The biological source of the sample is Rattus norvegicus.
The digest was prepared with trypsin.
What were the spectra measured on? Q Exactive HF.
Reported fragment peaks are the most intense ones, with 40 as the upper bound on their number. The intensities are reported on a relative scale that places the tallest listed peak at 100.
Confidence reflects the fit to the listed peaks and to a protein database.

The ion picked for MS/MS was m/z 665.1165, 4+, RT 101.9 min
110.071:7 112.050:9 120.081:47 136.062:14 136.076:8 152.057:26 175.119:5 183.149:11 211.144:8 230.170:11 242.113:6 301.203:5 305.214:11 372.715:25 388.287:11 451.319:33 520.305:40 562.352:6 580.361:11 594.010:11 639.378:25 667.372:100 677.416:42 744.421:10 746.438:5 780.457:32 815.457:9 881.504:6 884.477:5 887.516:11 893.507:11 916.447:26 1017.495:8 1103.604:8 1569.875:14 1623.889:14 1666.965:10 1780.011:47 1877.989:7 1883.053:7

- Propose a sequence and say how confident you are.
  [+304.2071]-SAGFIPIK[+304.2071]EDFS[+79.9663]PEK[+304.2071]
Certainty: 0.99

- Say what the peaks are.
  120.08 F immonium; 183.15 IP-CO internal; 211.14 IP internal; 305.21 intact tag; 451.32 y1; 520.31 b3; 562.35 y2-H2O; 580.36 y2; 639.38 a4; 667.37 b4; 677.42 y3; 746.44 y4-H3PO4; 780.46 b5; 887.52 PIK[+304.2071]ED internal; 893.51 y5-H3PO4; 1569.88 y8-H3PO4; 1666.97 b10; 1780.01 y10-H3PO4; 1877.99 y10; 1883.05 b12-H3PO4

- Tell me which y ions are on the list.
  y1, y2, y3 and y10.

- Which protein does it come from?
  Microtubule-associated protein 1B (Map1b, P15205), residues 1454 to 1468.

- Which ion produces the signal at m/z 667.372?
  m/z 667.372 is assigned as b4, that is, the first 4 residues (SAGF), charge 1+.